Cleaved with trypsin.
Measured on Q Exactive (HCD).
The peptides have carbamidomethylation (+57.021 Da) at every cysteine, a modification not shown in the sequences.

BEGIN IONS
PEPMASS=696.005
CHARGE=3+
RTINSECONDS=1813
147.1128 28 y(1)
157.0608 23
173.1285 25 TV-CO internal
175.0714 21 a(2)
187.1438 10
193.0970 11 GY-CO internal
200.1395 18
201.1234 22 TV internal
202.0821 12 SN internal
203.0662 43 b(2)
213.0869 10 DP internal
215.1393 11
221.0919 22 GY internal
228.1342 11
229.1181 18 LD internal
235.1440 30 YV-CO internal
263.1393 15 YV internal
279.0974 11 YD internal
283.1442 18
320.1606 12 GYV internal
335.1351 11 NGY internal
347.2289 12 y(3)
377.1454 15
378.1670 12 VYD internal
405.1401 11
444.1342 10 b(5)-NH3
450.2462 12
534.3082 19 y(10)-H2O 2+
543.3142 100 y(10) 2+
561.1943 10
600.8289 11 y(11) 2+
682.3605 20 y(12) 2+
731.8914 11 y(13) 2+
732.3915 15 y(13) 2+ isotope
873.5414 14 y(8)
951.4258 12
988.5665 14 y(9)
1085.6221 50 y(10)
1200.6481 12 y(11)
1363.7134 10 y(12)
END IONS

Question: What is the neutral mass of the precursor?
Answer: 2084.993 Da, where the mass equals 3 times (m/z − 1.00728).

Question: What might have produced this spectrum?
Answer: SDSNGYVYDPDGIKLDTVK, 0.99

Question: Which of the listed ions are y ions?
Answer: y1, y3, y8, y9, y10, y11, y12 and y13.

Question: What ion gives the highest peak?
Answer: Assignment for m/z 543.3142: y(10) 2+, i.e. the last 10 residues (PDGIKLDTVK), charge 2+.

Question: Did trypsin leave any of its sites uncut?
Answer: The enzyme failed to cut after K14, giving a count of 1.